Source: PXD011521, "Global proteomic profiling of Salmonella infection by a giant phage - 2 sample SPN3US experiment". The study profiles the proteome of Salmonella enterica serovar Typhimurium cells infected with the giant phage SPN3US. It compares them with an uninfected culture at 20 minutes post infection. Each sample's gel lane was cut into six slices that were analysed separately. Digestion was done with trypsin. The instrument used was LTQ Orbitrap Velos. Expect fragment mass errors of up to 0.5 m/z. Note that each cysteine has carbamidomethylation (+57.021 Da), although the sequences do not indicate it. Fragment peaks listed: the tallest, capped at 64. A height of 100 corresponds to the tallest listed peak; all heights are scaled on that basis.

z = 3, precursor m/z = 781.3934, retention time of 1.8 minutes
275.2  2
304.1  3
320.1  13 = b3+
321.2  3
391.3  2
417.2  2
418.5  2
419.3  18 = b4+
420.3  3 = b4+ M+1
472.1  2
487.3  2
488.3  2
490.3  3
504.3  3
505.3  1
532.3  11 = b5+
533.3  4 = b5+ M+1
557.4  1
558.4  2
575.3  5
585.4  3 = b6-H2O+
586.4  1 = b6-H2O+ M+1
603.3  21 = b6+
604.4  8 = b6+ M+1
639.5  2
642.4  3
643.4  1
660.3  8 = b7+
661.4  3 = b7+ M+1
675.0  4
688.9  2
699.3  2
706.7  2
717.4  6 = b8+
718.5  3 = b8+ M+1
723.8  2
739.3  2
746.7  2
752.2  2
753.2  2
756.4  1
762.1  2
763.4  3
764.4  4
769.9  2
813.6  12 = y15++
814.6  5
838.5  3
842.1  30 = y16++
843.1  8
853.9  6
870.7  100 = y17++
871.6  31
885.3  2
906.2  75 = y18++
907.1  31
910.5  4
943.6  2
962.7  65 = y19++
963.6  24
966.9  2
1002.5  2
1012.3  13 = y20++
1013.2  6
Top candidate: DGFVIAGGGGM[Oxidation]VVVEELEHALAR
How sure: 0.40
Alternative assignments: something else - 0.60